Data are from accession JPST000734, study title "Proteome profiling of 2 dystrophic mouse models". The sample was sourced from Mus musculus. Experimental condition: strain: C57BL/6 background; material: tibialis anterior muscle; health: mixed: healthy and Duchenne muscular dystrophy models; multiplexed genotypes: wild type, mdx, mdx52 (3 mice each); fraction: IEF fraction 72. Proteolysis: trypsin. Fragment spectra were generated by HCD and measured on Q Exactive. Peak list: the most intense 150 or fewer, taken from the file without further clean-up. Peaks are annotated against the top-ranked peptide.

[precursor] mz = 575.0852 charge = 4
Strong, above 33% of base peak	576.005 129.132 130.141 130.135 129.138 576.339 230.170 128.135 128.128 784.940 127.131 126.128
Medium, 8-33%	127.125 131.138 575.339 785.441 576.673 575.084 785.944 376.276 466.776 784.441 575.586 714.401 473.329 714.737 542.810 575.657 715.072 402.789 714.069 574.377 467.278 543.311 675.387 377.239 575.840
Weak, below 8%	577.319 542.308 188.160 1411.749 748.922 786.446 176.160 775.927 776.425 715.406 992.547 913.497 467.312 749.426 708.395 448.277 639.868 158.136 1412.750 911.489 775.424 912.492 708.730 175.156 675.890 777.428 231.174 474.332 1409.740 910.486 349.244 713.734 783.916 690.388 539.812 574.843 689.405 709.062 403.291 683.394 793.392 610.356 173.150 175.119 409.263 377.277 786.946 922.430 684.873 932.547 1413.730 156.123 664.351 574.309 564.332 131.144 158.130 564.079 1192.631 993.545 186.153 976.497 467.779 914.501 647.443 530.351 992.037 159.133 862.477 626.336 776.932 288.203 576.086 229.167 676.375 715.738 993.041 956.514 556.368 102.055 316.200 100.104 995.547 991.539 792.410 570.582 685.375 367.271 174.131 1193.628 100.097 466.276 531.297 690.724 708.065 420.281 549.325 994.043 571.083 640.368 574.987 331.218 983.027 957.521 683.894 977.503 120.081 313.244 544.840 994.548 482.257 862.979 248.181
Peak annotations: 102.055 immonium E | 126.128 reporter ion | 127.125 reporter ion | 127.131 reporter ion | 128.128 reporter ion | 128.135 reporter ion | 129.132 reporter ion | 129.138 reporter ion | 130.135 reporter ion | 130.141 reporter ion | 131.138 reporter ion | 131.144 reporter ion | 230.170 cleaved tag | 231.174 cleaved tag 13C | 331.218 b1 | 376.276 y1 | 377.277 y1 13C | 409.263 b3(2+) | 466.776 b4(2+) | 467.278 b4(2+) 13C | 467.779 b4(2+) 13C2 | 473.329 y2 | 474.332 y2 13C | 531.297 b5(2+) | 556.368 y3-H2O | 570.582 prec-H2O(4+) | 575.084 prec(4+) | 575.339 prec(4+) 13C | 575.586 prec(4+) 13C2 | 575.840 prec(4+) 13C3 | 610.356 y6-NH3(2+) | 626.336 b6(2+) | 683.394 y7(2+) | 683.894 y7(2+) 13C | 689.405 y4 | 862.477 b8(2+) | 862.979 b8(2+) 13C | 932.547 b4
Best match: [TMT6plex]-TK[TMT6plex]EDEW[Trp->Kynurenin]K[TMT6plex]DTPK[TMT6plex]
ID confidence: strong, 90%
Elemental formula: C91[13C]16H173N19[15N]4O31 | Theoretical neutral mass: 2296.3086 Da | Precursor error: +1.3 ppm | Backbone bonds with an ion: 9 of 10 | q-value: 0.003 | Species: Mus musculus | Stretches of unproven order: K2-E3